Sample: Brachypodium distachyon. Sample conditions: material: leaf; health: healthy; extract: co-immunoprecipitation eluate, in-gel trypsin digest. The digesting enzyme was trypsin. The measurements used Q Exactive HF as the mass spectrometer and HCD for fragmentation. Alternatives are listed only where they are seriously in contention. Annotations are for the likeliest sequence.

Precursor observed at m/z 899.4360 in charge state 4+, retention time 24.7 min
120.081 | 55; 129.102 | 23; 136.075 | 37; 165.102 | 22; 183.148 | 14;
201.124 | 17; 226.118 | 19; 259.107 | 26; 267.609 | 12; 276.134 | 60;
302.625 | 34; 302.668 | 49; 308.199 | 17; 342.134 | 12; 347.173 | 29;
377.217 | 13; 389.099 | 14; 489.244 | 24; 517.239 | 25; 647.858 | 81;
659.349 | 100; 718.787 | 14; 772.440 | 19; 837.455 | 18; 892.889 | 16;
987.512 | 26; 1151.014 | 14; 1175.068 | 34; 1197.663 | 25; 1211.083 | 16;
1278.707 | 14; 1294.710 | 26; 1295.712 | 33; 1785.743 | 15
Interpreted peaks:
- y7, 659.35
- y8 +L, 772.44
- y10 +SQ, 987.51
- y12 +PL, 1197.66
- y13 +P, 1294.71
- y13++, 647.86
- b16++, 892.89
- b22++, 1151.01
- y1-H2O, 129.10
- internal-LS, 201.12
- internal-PGA, 226.12
- internal-PPL, 308.20
- internal-PGAYGA, 517.24
- imm(F), 120.08
- imm(Y), 136.08
- y13 isotope, 1295.71
Sequences that fit: {"EQHHDVSQGTLGM(ox)NAYPGAYGAPPLSQLPFGGGPK": "tentative, 60%"}
Observed mass: 3593.715 Da